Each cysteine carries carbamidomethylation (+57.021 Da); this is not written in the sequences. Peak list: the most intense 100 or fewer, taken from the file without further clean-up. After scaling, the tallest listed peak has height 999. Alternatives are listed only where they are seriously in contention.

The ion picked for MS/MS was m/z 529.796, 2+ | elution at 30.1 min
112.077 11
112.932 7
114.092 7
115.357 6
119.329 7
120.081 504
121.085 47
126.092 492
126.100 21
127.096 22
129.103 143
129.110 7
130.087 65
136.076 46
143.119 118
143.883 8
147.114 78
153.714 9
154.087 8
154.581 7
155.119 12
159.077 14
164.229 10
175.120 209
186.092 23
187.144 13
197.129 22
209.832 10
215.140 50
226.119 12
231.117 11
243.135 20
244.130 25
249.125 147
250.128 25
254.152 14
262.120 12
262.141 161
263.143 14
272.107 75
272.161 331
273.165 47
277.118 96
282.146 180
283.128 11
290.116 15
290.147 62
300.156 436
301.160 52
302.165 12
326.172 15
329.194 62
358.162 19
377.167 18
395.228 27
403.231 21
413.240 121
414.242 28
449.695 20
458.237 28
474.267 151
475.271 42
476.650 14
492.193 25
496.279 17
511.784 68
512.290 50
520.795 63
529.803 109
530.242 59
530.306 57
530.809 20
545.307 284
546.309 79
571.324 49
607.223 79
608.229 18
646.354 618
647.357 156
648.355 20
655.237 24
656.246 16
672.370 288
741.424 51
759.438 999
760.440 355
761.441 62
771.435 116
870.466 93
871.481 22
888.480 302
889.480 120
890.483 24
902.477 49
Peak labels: 143.12 is a1 | 175.12 is y1 | 187.14 is LT-CO internal | 197.13 is LT-H2O internal | 215.14 is LT internal | 226.12 is TAA-H2O internal | 243.14 is EL internal | 244.13 is TAA internal | 272.16 is a2 | 273.17 is a2 iso1 | 282.15 is b2-H2O | 283.13 is b2-NH3 | 290.15 is y2 | 300.16 is b2 | 301.16 is b2 iso1 | 302.17 is b2 iso2 | 395.23 is b3-H2O | 403.23 is y3 | 413.24 is b3 | 414.24 is b3 iso1 | 474.27 is y4 | 475.27 is y4 iso1 | 496.28 is b4-H2O | 520.80 is p-H2O(2+) | 545.31 is y5 | 546.31 is y5 iso1 | 646.35 is y6 | 647.36 is y6 iso1 | 648.36 is y6 iso2 | 741.42 is y7-H2O | 759.44 is y7 | 760.44 is y7 iso1 | 761.44 is y7 iso2 | 870.47 is y8-H2O | 888.48 is y8 | 889.48 is y8 iso1 | 890.48 is y8 iso2
Putative peptide: [Acetyl]-KELTAAIDR (prob. 0.95); K[Acetyl]ELTAAIDR (prob. 0.05)
Modifications: acetylation on the N-terminus
Elemental formula: C45H79N13O16
Share of listed intensity explained: 61%
Cleavages seen: 8 of 8
Protein: Uncharacterized protein C3orf62 (C3orf62, Q6ZUJ4)
Order not shown by the fragments: none

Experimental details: The analysed material came from Homo sapiens. Proteolysis: trypsin. Fragmentation used: HCD.